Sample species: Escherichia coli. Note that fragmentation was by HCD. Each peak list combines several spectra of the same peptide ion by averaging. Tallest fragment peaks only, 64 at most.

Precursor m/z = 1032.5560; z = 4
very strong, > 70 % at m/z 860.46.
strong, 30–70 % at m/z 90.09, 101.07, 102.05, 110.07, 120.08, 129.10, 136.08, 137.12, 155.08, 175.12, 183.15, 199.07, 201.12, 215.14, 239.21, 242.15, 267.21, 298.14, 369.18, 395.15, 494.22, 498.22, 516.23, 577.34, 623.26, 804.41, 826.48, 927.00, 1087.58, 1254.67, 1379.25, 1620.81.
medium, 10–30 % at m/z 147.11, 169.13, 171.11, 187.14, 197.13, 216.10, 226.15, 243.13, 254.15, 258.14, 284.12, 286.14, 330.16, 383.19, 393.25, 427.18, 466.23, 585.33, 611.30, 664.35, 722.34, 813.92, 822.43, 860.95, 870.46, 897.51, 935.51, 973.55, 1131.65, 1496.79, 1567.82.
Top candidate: ESVEAILGETLDLPKELAERADLPLLSHNLPADFAALR
Conf.: 0.60
Annotation: 102.05 a1; 110.07 immonium H; 120.08 immonium F; 175.12 y1; 199.07 b2-H2O; 284.12 internal PAD; 298.14 b3-H2O; 330.16 internal TLD; 427.18 b4-H2O; 498.22 b5-H2O; 516.23 b5; 577.34 y5; 611.30 b6-H2O; 860.46 y8; 973.55 y9; 1087.58 y10; 1379.25 y25^2